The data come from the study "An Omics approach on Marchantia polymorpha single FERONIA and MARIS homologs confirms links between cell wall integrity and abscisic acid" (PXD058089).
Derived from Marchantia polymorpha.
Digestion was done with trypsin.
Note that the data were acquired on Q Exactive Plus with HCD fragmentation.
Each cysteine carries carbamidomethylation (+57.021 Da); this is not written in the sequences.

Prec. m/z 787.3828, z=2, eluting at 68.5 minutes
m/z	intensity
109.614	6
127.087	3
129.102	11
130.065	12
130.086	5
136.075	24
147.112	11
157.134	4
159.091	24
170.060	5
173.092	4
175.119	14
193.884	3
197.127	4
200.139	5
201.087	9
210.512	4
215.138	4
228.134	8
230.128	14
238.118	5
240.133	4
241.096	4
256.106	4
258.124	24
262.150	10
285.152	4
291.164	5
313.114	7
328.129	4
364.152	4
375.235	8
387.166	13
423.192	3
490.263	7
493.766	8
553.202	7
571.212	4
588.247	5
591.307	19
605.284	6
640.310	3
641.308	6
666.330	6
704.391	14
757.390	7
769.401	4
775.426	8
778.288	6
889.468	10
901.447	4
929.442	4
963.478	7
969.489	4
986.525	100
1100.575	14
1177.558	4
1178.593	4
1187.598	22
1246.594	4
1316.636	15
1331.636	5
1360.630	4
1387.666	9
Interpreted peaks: 175.119 -> y1, 262.150 -> y2, 375.235 -> y3, 490.263 -> y4, 591.307 -> y5, 704.391 -> y6, 775.426 -> y7, 889.468 -> y8, 986.525 -> y9, 493.766 -> y9++, 1100.575 -> y10, 1187.598 -> y11, 1316.636 -> y12, 1387.666 -> y13, 258.124 -> b2, 387.166 -> b3, 588.247 -> b5, 969.489 -> y9-NH3, 571.212 -> b5-NH3, 230.128 -> a2, 173.092 -> int. AE-CO, 197.127 -> int. LT-H2O, 201.087 -> int. AE, 215.138 -> int. LT, 159.091 -> Imm-W
Possible peptides:
* WAESNPNALTDISR [99%]
Calculated mass: 1572.7532 Da; Protein match: THO complex subunit 1 (Mp_3g00800, A0AAF6AW05); Protein's organism: Marchantia polymorpha; Order not fixed by the main ion series: none